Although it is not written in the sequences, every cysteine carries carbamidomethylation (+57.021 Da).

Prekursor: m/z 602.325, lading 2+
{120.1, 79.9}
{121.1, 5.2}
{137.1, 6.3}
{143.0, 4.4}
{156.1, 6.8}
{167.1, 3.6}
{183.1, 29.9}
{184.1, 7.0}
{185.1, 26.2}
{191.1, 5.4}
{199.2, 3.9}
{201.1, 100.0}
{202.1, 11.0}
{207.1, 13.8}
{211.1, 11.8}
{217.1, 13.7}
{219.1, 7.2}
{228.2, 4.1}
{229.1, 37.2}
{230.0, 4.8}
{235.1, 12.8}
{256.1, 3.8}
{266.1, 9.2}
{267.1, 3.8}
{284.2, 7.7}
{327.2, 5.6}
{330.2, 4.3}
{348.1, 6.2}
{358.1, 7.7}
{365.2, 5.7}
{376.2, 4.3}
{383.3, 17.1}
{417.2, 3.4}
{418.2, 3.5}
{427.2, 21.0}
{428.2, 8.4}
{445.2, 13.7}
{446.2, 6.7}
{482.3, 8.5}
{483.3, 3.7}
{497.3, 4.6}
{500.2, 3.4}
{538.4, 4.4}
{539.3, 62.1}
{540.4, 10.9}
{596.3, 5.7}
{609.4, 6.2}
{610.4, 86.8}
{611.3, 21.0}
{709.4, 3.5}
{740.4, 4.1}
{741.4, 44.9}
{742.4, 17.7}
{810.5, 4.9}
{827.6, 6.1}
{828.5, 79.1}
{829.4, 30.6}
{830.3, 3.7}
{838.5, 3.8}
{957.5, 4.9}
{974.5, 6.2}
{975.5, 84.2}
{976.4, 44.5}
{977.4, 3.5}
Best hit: EVFSMAGVVVR(+10)
Posterior probability: 0.99
Other possibilities: nothing close
PTMs: a heavy SILAC label on R11 | Calculated monoisotopic mass: 1202.6357 Da | Bond coverage: 9 of 10 | Neutral mass: 1202.635 Da
Labelled peaks: 120.1 immonium F, 167.1 y1-H2O, 185.1 y1, 201.1 a2, 211.1 b2-H2O, 229.1 b2, 266.1 y2-H2O, 284.2 y2, 348.1 a3, 358.1 b3-H2O, 365.2 y3-H2O, 376.2 b3, 383.3 y3, 445.2 b4-H2O, 482.3 y4, 483.3 y4+i, 539.3 y5, 540.4 y5+i, 610.4 y6, 611.3 y6+i, 741.4 y7, 742.4 y7+i, 810.5 y8-H2O, 828.5 y8, 829.4 y8+i, 957.5 y9-H2O, 975.5 y9, 976.4 y9+i

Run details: Organism of origin: Homo sapiens. The data come from Orbitrap Fusion. Fragment tolerance: 0.5 m/z.